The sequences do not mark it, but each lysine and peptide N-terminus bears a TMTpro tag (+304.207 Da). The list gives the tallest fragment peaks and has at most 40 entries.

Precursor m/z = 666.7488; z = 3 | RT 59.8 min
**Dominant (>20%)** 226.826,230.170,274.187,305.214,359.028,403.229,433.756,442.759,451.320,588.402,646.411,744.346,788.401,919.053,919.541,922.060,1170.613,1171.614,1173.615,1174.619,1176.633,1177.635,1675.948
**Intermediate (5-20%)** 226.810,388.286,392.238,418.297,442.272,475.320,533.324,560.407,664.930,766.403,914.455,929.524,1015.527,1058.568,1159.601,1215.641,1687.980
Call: HLDKFNALK - 0.90
Mods: only the fixed ones
Molecular formula: C74[13C]21H155N17[15N]6O22
Calculated mass: 1997.2244 Da
Bonds covered: 3 of 8
Protein match: HD-GYP domain-containing protein (Bd1822, Q6MM25)
Protein positions: 183-191
Species: Bdellovibrio bacteriovorus
Residues whose order the peaks leave open: L2-D3, K4-L8
Identified fragments: 305.214: tag ion; 442.272: b1; 451.320: y1; 664.930: y6++
Probably mixed in: LGIPEDEVR/2 at m/z 666.38, with 274.187: y2; 403.229: y3; 475.320: b2; 588.402: b3; 914.455: y8; 929.524: b6; 1058.568: b7

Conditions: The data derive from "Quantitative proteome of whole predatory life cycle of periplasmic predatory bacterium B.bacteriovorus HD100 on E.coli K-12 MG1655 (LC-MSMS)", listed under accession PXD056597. Source organism: Bdellovibrio bacteriovorus HD100. Recorded for this sample: strain: HD100 and K-12 MG1655; material: cell pellet; genotype: wild type; medium: Ca/HEPES buffer. Enzyme used for proteolysis: trypsin. For these measurements the instrument was Orbitrap Fusion Lumos.